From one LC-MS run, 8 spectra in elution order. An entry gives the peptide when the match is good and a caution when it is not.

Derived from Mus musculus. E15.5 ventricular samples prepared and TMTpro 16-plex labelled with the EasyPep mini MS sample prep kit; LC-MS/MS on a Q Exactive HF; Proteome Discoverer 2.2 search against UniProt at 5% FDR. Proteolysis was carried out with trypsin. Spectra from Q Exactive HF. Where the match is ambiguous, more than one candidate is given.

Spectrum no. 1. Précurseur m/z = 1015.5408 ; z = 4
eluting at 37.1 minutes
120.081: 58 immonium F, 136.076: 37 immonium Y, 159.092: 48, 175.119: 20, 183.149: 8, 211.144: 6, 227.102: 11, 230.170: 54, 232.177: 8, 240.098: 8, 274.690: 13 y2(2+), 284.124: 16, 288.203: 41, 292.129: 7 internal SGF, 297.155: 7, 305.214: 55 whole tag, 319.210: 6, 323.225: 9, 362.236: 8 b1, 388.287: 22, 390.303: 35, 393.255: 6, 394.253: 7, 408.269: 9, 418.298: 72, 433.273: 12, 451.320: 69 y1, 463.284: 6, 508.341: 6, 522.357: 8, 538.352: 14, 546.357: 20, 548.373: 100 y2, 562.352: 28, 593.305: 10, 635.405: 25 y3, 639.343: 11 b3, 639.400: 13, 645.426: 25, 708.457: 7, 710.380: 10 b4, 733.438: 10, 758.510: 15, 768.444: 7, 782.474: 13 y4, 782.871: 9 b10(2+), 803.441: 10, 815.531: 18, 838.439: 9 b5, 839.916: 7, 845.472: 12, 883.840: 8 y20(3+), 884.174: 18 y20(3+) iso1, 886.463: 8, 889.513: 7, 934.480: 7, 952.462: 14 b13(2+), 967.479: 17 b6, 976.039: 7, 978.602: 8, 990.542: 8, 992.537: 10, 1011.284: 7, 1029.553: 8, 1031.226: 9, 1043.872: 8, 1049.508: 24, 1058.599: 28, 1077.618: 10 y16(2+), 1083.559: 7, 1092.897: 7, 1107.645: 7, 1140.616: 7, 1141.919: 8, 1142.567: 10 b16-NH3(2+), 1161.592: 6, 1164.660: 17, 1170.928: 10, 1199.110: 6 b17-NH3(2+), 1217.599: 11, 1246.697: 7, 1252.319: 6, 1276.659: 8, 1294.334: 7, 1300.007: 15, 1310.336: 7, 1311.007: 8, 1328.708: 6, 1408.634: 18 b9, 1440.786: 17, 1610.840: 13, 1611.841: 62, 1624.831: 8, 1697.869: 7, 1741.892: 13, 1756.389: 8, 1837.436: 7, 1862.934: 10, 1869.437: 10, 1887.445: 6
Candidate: [+304.2071]-GYNAQEYYDRIPELRQIIEQLSSGFFSPK[+304.2071] selected as M+2
Probability correct: 0.90
Explained intensity: 33%; Bonds covered: 12 of 28

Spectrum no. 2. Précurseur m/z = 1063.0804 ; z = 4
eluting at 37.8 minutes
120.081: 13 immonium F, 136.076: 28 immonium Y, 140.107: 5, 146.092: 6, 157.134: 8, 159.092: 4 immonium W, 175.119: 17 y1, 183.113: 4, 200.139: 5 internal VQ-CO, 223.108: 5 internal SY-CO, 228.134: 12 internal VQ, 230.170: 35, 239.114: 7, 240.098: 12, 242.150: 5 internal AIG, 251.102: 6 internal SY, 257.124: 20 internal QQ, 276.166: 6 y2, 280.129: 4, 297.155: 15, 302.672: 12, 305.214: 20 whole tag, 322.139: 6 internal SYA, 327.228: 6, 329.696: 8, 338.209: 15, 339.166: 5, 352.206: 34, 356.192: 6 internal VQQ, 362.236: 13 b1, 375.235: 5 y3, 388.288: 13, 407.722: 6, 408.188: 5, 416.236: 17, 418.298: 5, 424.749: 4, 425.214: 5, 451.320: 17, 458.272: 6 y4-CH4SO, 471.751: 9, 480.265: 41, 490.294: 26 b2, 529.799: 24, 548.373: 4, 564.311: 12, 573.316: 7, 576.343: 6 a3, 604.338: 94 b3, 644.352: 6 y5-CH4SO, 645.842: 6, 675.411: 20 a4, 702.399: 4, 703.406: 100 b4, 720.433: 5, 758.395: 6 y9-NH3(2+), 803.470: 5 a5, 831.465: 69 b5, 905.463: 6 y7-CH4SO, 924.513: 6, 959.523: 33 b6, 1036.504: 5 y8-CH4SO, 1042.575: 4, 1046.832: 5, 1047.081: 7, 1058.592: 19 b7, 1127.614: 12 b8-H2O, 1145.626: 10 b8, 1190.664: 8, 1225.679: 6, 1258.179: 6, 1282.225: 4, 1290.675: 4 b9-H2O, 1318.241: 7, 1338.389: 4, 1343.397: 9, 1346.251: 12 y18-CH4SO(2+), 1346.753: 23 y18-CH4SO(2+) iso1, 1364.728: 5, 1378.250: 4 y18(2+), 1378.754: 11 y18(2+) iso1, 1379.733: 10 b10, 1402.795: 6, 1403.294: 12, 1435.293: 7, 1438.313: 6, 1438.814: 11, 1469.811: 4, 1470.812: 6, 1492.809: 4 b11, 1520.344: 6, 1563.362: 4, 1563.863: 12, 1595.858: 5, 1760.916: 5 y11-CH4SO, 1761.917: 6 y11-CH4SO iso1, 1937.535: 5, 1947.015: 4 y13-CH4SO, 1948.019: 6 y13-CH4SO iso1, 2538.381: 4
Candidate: [+304.2071]-GQNVQQVSYAIGALAK[+304.2071]SVYEK[+304.2071]MFNWM[+15.9949]VTR selected as M+2
Probability correct: 0.40
Also possible: [+304.2071]-GQNVQQVSYAIGALAK[+304.2071]SVYEK[+304.2071]M[+15.9949]FNWMVTR selected as M+2 (0.35); [+304.2071]-GQNVQQVSYAIGALAK[+304.2071]SVYEK[+304.2071]MFN[+0.9840]WM[+15.9949]VTR selected as M+1 (0.15)

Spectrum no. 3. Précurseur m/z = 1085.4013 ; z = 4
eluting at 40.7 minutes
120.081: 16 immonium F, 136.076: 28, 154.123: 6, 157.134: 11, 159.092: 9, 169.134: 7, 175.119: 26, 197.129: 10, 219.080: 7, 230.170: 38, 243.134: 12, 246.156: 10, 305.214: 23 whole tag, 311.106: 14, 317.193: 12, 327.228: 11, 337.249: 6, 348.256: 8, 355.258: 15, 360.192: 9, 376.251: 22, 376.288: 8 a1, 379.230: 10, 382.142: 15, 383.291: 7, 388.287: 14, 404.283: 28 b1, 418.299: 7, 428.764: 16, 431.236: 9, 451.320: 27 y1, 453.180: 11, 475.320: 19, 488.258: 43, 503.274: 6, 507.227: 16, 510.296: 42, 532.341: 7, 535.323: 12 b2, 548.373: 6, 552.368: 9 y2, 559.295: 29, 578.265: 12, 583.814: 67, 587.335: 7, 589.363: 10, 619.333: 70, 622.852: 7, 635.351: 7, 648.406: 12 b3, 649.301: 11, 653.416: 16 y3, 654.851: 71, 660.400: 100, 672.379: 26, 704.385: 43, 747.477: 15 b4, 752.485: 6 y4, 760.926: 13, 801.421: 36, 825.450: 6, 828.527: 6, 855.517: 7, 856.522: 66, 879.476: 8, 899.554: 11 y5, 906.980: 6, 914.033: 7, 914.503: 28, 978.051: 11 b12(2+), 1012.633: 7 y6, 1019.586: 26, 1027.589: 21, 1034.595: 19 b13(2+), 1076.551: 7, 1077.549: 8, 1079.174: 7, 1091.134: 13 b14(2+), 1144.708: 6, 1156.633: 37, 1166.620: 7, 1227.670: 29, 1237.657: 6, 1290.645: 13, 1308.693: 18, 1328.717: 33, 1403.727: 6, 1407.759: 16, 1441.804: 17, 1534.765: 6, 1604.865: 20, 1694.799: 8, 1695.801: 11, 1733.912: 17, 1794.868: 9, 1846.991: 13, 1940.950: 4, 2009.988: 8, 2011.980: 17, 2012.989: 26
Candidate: [+304.2071]-VMLVNSMNTVK[+304.2071]ELLPVLISAMK[+304.2071]IFVTTK[+304.2071] selected as M+2
Probability correct: 0.90
Explained intensity: 13%; Bonds covered: 13 of 27

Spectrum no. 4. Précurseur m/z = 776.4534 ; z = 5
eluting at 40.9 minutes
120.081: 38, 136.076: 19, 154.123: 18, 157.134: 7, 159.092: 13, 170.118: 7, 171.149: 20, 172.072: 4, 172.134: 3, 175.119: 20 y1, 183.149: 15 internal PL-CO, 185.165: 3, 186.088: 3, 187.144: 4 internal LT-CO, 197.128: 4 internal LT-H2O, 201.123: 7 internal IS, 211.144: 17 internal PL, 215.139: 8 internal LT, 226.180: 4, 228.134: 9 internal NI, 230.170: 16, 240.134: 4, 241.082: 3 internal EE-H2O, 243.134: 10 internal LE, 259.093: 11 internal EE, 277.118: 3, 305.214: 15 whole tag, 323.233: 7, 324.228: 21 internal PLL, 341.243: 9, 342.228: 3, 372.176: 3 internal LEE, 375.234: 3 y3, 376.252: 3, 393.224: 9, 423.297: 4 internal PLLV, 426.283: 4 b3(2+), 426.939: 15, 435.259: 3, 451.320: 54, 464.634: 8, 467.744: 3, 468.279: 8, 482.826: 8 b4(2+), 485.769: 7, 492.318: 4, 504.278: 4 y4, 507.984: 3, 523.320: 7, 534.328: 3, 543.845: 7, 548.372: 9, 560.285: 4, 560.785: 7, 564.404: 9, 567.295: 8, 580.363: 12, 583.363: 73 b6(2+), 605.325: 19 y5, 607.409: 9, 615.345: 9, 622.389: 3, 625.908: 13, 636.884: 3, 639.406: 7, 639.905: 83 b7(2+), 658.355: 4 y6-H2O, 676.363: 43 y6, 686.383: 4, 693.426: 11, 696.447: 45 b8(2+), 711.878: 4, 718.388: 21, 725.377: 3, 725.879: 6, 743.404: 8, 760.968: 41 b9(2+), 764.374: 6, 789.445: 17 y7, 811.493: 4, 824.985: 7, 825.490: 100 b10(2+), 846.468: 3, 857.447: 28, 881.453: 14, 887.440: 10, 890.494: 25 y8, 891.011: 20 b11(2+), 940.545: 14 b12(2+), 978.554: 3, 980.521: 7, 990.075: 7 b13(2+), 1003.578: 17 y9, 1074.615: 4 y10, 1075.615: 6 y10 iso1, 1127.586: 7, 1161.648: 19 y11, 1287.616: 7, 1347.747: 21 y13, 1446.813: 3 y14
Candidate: [+304.2071]-K[+304.2071]GGISNILEEMVVQPLLVSVSALTLATETVR selected as M+2
Probability correct: 0.98
Explained intensity: 57%; Bonds covered: 22 of 30

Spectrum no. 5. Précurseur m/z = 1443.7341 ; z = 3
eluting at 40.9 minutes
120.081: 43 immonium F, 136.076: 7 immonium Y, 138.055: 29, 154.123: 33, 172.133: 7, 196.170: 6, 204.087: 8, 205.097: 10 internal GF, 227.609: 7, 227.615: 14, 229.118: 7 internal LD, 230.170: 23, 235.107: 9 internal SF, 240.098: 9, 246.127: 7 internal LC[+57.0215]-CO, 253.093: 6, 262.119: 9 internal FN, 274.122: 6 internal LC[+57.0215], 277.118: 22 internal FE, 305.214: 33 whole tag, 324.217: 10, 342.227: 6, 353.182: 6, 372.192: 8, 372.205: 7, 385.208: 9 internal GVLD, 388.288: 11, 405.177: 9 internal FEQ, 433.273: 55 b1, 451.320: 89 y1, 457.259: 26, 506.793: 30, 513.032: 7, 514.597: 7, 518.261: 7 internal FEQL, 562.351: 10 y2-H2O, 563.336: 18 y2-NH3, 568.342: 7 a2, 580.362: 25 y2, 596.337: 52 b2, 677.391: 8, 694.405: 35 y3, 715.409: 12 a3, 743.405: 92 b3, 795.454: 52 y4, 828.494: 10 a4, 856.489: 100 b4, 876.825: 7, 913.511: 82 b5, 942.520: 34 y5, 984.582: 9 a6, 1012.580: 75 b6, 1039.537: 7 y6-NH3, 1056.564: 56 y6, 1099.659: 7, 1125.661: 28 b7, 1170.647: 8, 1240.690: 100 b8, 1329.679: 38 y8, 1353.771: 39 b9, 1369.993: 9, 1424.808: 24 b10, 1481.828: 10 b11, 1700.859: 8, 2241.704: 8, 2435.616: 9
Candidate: [+304.2071]-QYFIGVLDIAGFEIFDFNSFEQLC[+57.0215]INFTNEK[+304.2071] selected as M+2
Probability correct: 0.80
Also possible: [+304.2071]-QYFIGVLDIAGFEIFDFN[+0.9840]SFEQLC[+57.0215]INFTNEK[+304.2071] selected as M+1 (0.10); [+304.2071]-QYFIGVLDIAGFEIFDFNSFEQ[+0.9840]LC[+57.0215]INFTNEK[+304.2071] selected as M+1 (0.05)
The extra dalton could be deamidation or an isotope peak.

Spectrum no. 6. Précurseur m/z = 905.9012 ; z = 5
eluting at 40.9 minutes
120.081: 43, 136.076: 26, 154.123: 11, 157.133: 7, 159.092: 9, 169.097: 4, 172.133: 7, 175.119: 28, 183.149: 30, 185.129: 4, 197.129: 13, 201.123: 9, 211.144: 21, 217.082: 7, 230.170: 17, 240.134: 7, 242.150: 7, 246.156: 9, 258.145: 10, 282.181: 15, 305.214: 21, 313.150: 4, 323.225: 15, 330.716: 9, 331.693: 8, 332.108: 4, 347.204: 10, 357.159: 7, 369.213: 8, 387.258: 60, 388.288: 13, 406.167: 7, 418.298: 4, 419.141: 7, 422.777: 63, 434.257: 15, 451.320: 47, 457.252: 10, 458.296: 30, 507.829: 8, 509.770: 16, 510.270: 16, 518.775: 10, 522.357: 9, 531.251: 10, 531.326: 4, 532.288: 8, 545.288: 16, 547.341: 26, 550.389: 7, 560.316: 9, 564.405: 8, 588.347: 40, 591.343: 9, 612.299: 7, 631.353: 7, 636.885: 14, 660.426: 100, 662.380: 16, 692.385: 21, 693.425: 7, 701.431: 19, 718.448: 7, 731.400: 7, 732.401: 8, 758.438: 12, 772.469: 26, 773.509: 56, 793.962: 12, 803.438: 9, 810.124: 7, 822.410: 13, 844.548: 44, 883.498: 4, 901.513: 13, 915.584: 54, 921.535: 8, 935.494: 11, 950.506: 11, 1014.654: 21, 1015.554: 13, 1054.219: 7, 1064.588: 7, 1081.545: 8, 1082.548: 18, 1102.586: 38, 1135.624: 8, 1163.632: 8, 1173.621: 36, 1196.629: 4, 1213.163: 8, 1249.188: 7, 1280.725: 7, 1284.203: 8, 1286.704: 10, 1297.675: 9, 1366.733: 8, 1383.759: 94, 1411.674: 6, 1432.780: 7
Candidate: unidentified

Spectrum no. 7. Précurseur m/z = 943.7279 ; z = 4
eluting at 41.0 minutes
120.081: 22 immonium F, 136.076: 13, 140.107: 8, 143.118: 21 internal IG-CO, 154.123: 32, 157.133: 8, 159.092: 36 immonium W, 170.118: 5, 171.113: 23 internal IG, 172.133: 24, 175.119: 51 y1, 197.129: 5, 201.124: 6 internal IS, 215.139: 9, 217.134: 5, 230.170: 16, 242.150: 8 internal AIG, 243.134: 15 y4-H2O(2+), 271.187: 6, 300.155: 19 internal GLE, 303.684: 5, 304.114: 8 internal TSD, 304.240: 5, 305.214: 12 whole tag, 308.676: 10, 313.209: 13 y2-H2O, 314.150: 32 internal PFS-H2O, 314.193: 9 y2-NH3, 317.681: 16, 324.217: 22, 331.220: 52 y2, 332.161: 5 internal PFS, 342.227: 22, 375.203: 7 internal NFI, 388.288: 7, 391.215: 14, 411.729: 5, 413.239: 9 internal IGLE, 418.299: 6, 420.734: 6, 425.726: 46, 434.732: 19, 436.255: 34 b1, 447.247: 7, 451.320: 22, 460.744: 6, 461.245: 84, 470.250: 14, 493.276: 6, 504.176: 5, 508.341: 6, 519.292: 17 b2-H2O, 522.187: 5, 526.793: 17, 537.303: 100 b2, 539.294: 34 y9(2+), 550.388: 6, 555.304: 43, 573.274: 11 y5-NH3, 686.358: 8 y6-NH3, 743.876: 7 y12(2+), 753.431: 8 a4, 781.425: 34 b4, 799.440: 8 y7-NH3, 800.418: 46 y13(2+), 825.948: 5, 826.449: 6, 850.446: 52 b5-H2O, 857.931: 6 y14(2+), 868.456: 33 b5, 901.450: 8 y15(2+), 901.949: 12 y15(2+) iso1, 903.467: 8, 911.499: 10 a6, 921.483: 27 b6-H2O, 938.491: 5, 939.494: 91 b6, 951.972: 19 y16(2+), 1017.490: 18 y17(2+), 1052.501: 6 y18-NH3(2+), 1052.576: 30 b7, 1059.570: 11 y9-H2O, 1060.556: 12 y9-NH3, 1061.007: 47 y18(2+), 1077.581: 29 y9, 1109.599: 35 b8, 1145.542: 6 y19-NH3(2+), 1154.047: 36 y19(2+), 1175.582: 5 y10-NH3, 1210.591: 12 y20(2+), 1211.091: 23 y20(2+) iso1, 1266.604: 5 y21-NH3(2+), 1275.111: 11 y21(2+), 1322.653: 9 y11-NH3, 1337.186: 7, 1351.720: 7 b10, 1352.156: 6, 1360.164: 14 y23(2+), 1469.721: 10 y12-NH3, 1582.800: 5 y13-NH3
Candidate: [+304.2071]-MTPFSAIGLELWSMTSDIFFDNFIISGDRR selected as M+1
Probability correct: 0.99
Explained intensity: 69%; Bonds covered: 20 of 29

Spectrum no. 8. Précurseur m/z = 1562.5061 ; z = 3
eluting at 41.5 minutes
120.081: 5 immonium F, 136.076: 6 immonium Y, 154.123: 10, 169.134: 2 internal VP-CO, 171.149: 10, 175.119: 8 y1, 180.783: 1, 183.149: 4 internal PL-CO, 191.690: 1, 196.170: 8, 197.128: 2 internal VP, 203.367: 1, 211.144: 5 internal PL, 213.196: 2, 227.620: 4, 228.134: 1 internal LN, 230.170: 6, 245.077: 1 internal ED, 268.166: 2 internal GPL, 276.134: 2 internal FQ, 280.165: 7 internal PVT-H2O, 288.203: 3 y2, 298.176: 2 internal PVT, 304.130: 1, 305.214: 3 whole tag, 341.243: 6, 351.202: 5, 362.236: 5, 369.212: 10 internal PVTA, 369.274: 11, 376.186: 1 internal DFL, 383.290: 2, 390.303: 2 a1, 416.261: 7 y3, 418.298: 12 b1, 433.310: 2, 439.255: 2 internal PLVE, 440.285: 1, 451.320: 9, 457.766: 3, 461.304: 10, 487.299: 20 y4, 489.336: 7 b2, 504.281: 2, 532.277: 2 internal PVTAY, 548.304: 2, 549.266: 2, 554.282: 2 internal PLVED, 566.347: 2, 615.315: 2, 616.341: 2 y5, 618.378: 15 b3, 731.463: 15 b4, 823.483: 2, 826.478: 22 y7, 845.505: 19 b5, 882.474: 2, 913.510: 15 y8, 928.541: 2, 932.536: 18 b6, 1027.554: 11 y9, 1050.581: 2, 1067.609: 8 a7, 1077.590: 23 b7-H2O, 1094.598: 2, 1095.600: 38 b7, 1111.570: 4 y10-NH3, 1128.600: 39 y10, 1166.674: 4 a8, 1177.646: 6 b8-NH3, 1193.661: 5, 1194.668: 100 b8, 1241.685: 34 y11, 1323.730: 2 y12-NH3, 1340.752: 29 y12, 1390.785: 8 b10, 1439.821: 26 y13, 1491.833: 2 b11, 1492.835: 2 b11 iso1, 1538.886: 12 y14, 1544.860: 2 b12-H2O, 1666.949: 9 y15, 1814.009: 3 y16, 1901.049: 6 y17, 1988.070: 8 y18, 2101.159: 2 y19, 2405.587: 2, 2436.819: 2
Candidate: [+304.2071]-LAELNSYVPVTAYTGPLVEDFLSSFQVVVLTNSPLEAQLR selected as M+1
Probability correct: 0.99
Explained intensity: 83%; Bonds covered: 28 of 39